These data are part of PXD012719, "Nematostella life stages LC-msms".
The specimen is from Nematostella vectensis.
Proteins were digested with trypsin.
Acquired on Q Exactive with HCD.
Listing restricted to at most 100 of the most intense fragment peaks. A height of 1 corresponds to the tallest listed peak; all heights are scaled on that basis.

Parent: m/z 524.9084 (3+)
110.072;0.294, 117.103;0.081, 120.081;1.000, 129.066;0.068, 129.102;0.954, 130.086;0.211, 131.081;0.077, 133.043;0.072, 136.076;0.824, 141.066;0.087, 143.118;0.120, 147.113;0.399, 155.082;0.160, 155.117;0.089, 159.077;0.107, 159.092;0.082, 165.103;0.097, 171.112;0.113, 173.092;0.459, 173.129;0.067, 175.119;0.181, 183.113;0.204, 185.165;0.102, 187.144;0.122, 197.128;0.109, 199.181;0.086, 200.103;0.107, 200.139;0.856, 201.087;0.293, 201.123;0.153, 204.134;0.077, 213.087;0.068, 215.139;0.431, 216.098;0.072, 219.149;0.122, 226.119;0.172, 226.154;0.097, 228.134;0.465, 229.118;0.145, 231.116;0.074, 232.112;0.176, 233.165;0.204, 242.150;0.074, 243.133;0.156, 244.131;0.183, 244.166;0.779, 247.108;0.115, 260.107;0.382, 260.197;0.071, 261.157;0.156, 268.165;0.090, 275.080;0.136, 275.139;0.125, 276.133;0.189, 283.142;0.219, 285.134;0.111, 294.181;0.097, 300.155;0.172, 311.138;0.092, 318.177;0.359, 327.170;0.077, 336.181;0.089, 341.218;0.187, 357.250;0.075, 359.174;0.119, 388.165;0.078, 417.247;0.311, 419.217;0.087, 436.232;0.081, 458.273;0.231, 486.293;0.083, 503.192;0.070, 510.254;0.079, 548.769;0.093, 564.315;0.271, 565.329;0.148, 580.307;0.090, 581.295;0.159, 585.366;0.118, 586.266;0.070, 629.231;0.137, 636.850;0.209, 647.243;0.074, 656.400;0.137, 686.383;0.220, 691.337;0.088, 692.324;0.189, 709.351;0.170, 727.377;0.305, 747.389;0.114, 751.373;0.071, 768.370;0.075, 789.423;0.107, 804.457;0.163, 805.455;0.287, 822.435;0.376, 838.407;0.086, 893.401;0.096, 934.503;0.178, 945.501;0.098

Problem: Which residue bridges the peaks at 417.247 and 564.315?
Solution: The separation is 147.068, consistent with phenylalanine (F) at residue mass 147.068.

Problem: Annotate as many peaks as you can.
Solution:
120.081: imm. F
129.102: y(1)-H2O
130.086: y(1)-NH3
131.081: y(2)²⁺
133.043: a(1)
136.076: imm. Y
147.113: y(1)
216.098: int GSA
244.131: y(2)-NH3
261.157: y(2)
275.080: b(2)
318.177: y(3)
388.165: b(3)
417.247: y(4)
503.192: b(4)
564.315: y(5)
629.231: b(6)-H2O
647.243: b(6)
727.377: y(6)
838.407: y(7)-NH3

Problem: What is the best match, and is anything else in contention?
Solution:
  C(+57.02)NLDGSAQYFVGNK	99%

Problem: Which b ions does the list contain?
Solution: b2, b3, b4 and b6.

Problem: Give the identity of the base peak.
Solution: m/z 120.081 is labelled imm. F, which refers to the immonium ion of phenylalanine.

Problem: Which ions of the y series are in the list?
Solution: y1, y2, y3, y4, y5 and y6.